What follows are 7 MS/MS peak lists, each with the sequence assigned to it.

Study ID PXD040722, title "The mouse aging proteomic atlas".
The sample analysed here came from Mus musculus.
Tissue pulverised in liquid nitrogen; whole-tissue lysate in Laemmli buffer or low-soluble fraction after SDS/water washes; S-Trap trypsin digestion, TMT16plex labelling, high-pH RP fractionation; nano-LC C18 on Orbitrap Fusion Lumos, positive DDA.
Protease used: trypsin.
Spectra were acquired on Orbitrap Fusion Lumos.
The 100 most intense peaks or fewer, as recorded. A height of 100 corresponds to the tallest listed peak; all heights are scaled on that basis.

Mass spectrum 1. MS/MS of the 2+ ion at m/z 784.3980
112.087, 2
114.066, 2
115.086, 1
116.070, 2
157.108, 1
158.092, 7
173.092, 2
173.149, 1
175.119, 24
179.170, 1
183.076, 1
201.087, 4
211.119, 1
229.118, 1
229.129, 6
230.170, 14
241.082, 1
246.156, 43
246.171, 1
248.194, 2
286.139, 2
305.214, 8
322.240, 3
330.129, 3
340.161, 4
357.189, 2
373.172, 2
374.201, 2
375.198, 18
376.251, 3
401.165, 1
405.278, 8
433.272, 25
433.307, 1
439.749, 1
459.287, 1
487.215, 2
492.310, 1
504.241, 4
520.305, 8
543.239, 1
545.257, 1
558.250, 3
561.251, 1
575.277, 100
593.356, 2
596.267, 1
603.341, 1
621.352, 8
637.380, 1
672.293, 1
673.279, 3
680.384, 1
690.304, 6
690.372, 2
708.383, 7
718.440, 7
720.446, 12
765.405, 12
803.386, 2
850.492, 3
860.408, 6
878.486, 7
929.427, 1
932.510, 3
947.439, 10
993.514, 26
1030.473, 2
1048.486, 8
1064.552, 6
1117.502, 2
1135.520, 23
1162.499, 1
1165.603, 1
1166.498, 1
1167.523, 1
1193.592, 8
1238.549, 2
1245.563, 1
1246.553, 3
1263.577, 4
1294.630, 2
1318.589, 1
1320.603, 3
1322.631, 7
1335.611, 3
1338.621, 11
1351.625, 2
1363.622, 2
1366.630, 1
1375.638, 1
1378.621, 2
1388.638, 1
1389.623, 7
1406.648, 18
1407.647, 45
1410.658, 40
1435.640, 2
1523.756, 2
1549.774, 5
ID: (tmtpro)-QSTSGLDAEEAR, probability 99%
Calculated mass: 1566.7810 Da
Precursor error: +0.3 ppm
Matched intensity: 65%
Peak labels:
ion	m/z
y1	175.119
y2	246.156
y3	375.198
y4	504.241
y5	575.277
y6	690.304
y7	803.386
y8	860.408
y9	947.439
y10	1048.486
y11	1135.520
b1	433.272
b2	520.305
b3	621.352
b4	708.383
b5	765.405
b6	878.486
b7	993.514
b8	1064.552
b9	1193.592
b10	1322.631
y1-H2O	157.108
y1-NH3	158.092
y2-NH3	229.129
y3-H2O	357.189
y4-NH3	487.215
y5-NH3	558.250
y6-H2O	672.293
y6-NH3	673.279
y9-H2O	929.427
y10-H2O	1030.473
y11-H2O	1117.502
b3-H2O	603.341
b4-H2O	690.372
a1	405.278
a2	492.310
a3	593.356
a4	680.384
a6	850.492
a9	1165.603
internal AE-CO	173.092
internal AE-H2O	183.076
internal AE	201.087
internal LD	229.118
internal GLD	286.139
internal AEE	330.129
internal SGLD	373.172
internal AEEA	401.165
imm(R-NH3)	112.087
intact tag	305.214

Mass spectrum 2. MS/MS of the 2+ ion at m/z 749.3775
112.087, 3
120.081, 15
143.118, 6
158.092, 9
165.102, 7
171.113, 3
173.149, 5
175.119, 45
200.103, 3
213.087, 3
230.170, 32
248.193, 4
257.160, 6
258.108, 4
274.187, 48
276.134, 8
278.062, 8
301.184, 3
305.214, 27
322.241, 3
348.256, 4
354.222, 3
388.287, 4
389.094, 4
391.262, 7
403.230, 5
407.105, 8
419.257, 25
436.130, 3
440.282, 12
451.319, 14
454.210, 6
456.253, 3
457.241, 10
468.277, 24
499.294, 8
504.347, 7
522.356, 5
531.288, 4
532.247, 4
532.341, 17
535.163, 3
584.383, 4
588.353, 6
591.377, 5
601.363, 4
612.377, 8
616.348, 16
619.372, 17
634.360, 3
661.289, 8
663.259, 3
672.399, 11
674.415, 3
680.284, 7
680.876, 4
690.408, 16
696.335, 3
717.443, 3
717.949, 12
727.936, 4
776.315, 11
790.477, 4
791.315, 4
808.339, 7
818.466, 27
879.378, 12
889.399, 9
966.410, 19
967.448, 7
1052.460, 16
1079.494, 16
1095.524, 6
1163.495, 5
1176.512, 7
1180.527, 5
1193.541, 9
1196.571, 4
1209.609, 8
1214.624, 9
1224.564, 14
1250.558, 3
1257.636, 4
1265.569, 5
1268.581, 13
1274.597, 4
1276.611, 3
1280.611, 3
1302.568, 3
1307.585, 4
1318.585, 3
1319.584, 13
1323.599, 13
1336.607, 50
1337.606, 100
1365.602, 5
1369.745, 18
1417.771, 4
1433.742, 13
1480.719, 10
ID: [+304.2071]-NLSAQC[+45.9877]QEVR, probability 90%
Peak labels:
ion	m/z
y1	175.119
y2	274.187
y3	403.230
y4	531.288
y5	680.284
y6	808.339
y7	879.378
y8	966.410
y9	1079.494
b1	419.257
b2	532.341
b3	619.372
b4	690.408
b5	818.466
b7	1095.524
b8	1224.564
y1-NH3	158.092
y2-NH3	257.160
y5-NH3	663.259
y6-NH3	791.315
b3-H2O	601.363
b4-H2O	672.399
a1	391.262
a2	504.347
a3	591.377
a5	790.477
a8	1196.571
internal C[+45.9877]QE-H2O	389.094
internal C[+45.9877]QE	407.105
internal SAQC[+45.9877]	436.130
internal QC[+45.9877]QE	535.163
imm(R-NH3)	112.087
intact tag	305.214

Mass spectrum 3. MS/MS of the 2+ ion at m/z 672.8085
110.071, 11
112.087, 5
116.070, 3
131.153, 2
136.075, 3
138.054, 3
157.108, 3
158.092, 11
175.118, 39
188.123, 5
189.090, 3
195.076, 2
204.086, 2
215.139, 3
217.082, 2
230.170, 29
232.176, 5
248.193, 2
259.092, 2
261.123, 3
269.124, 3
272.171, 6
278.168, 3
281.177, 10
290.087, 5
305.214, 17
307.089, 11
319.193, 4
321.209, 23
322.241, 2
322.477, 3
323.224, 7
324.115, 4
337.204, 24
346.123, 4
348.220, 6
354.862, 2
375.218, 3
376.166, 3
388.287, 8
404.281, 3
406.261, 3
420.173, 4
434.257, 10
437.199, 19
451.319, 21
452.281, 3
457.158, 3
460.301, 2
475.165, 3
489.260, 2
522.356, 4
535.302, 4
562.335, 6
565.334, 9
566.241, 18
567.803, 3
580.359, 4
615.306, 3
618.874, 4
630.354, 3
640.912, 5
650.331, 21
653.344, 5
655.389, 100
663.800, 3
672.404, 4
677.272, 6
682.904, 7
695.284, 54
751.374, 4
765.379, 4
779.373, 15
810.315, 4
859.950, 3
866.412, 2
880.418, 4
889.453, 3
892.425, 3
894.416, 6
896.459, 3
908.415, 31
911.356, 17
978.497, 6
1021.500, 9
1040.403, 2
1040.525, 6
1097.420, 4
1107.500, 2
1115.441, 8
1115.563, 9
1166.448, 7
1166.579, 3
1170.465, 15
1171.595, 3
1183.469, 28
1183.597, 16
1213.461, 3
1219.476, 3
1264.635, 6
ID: [+304.2071]-ETDEELC[+45.9877]R, probability 90%
Peak labels:
ion	m/z
y1	175.118
y2	324.115
y3	437.199
y4	566.241
y5	695.284
y6	810.315
y7	911.356
b1	434.257
b2	535.302
b3	650.331
b4	779.373
b5	908.415
b6	1021.500
y1-H2O	157.108
y1-NH3	158.092
y2-NH3	307.089
y3-NH3	420.173
y5-H2O	677.272
a1	406.261
a4	751.374
a5	880.418
parent-H2O 2+	663.800
internal TDE	346.123
internal TDEE	475.165
imm(R-NH3)	112.087
intact tag	305.214

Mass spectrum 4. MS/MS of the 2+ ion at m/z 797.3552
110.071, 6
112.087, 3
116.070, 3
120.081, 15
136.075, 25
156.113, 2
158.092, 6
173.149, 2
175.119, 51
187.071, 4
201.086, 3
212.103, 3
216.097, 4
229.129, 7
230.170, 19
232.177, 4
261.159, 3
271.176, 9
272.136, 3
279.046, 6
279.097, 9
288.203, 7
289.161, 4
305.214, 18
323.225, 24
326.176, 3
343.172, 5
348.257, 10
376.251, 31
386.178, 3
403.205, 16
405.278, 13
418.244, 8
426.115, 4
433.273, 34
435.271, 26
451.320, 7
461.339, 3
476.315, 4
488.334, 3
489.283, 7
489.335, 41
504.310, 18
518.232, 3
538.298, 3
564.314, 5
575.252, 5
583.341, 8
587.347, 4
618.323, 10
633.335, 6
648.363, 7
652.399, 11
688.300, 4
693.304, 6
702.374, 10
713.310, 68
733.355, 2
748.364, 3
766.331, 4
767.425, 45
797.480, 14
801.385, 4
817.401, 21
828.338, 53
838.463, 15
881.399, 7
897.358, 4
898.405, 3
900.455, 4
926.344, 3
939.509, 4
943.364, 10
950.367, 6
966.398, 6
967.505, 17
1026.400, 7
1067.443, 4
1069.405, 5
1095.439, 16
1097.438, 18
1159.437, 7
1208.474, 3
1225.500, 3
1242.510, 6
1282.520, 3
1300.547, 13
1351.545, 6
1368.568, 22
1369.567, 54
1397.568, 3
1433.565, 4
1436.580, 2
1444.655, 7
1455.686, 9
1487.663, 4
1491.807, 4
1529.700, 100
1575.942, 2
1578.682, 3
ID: [+304.2071]-QAM[+15.9949]DDC[+45.9877]EFLR, probability 90%
Peak labels:
ion	m/z
y1	175.119
y2	288.203
y3	435.271
y4	564.314
y5	713.310
y6	828.338
y7	943.364
b1	433.273
b2	504.310
b5	881.399
b7	1159.437
y1-NH3	158.092
y2-NH3	271.176
y3-NH3	418.244
y7-NH3	926.344
y8-CH4SO	1026.400
y9-CH4SO	1097.438
b3-CH4SO	587.347
b3-H2O	633.335
b4-CH4SO	702.374
b4-H2O	748.364
b5-CH4SO	817.401
b6-CH4SO	966.398
b7-CH4SO	1095.439
b8-CH4SO	1242.510
a1	405.278
a2	476.315
internal C[+45.9877]EF	426.115
imm(R-NH3)	112.087
imm(F)	120.081
intact tag	305.214

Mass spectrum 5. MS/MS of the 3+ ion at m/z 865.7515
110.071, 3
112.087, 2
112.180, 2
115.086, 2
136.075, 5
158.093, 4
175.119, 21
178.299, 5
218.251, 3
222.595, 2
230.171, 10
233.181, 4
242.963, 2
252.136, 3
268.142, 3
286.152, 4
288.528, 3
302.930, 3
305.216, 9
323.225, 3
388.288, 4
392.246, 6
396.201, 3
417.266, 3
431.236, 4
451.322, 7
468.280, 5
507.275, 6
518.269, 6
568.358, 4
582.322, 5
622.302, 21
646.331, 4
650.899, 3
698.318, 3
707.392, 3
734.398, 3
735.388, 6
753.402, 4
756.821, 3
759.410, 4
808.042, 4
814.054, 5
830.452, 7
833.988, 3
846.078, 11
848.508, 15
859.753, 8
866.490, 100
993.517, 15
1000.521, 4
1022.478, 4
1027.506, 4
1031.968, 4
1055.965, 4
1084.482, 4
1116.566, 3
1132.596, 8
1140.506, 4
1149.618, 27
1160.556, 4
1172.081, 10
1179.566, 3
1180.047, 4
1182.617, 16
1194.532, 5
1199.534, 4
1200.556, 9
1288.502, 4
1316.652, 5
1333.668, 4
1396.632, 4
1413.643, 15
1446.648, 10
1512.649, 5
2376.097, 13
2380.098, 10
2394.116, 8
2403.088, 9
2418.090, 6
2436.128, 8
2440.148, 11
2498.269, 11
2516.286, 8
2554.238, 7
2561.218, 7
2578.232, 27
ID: [+304.2071]-YNISREDC[+45.9877]DRYALQSQQR, probability 90%
Peak labels:
ion	m/z
y1	175.119
y3	431.236
y4	518.269
y5	646.331
y6	759.410
y7	830.452
y8	993.517
y9	1149.618
y11	1413.643
b1	468.280
b2	582.322
b7	1182.617
b9	1446.648
y1-NH3	158.093
y2-NH3	286.152
y9-NH3	1132.596
y11-NH3	1396.632
y11-H2O 2+	698.318
y17-NH3 2+	1055.965
parent-H2O 3+	859.753
imm(R-NH3)	112.087
imm(Y)	136.075
intact tag	305.216

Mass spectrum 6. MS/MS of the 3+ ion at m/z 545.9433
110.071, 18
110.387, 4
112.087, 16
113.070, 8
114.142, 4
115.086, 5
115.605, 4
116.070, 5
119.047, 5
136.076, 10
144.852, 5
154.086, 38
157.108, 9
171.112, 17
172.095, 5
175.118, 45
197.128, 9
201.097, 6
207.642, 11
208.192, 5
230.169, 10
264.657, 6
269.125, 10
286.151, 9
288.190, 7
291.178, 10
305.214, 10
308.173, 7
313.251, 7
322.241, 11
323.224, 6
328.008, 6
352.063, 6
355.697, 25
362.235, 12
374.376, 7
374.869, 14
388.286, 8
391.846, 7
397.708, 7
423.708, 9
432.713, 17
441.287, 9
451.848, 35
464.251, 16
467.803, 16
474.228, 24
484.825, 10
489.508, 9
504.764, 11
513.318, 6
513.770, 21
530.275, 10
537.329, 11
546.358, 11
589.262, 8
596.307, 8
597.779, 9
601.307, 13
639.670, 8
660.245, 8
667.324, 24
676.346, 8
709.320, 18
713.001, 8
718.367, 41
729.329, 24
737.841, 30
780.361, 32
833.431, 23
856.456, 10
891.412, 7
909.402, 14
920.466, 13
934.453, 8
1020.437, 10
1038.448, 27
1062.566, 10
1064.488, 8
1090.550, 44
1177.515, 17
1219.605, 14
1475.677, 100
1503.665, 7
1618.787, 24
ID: (tmtpro)-HREEAYENQR, probability 99%
Calculated mass: 1634.8086 Da
Precursor error: -0.3 ppm
Matched intensity: 34%
Peak labels:
ion	m/z
y1	175.118
y5	709.320
y6	780.361
y7	909.402
y8	1038.448
y9 2+	597.779
b4	856.456
b5 2+	464.251
b6	1090.550
b7	1219.605
b8 2+	667.324
y1-H2O	157.108
y2-NH3	286.151
y8-H2O	1020.437
y9-NH3	1177.515
y9-NH3 2+	589.262
b2-NH3 2+	291.178
b3-NH3 2+	355.697
a6	1062.566
imm(H)	110.071
imm(R-NH3)	112.087
imm(Y)	136.076
intact tag	305.214

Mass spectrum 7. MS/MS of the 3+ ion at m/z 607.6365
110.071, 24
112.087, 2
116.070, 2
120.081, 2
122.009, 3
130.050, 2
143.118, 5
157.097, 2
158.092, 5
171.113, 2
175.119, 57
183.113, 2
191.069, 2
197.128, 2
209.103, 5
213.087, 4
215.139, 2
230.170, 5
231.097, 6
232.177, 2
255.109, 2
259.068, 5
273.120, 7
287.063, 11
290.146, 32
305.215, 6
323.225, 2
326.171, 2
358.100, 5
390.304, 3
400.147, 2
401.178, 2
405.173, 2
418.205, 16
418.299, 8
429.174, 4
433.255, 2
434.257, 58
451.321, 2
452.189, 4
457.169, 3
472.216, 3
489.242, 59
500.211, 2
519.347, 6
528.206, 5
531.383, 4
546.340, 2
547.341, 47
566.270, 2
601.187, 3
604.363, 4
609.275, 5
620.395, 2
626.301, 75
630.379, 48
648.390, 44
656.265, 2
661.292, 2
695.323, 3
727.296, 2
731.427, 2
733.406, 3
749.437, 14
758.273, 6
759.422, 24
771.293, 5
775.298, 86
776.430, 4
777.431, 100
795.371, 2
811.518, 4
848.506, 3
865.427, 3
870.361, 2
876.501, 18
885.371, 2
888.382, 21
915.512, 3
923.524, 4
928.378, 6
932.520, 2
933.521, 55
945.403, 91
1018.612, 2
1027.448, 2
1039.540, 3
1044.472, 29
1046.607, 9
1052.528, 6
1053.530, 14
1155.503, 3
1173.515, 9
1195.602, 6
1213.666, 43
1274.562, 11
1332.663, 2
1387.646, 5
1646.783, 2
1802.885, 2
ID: [+304.2071]-EITEVGLC[+45.9877]HAQDR, probability 90%
Peak labels:
ion	m/z
y1	175.119
y2	290.146
y3	418.205
y4	489.242
y5	626.301
y6	775.298
y7	888.382
y8	945.403
y9	1044.472
y10	1173.515
y11	1274.562
y12	1387.646
b1	434.257
b2	547.341
b3	648.390
b4	777.431
b5	876.501
b6	933.521
b7	1046.607
b8	1195.602
b9	1332.663
b12	1646.783
y1-NH3	158.092
y2-NH3	273.120
y3-NH3	401.178
y4-NH3	472.216
y5-NH3	609.275
y6-NH3	758.273
y8-NH3	928.378
y9-NH3	1027.448
y10-H2O	1155.503
b3-H2O	630.379
b4-H2O	759.422
b6-H2O	915.512
a2	519.347
a3	620.395
a4	749.437
a5	848.506
a7	1018.612
internal GL-CO	143.118
internal VG	157.097
internal GL	171.113
internal IT-H2O	197.128
internal HA	209.103
internal TE-H2O	213.087
internal IT	215.139
internal TE	231.097
internal C[+45.9877]H-CO	259.068
internal C[+45.9877]H	287.063
internal C[+45.9877]HA	358.100
internal LC[+45.9877]H	400.147
internal HAQD	452.189
internal GLC[+45.9877]H	457.169
imm(H)	110.071
imm(R-NH3)	112.087
intact tag	305.215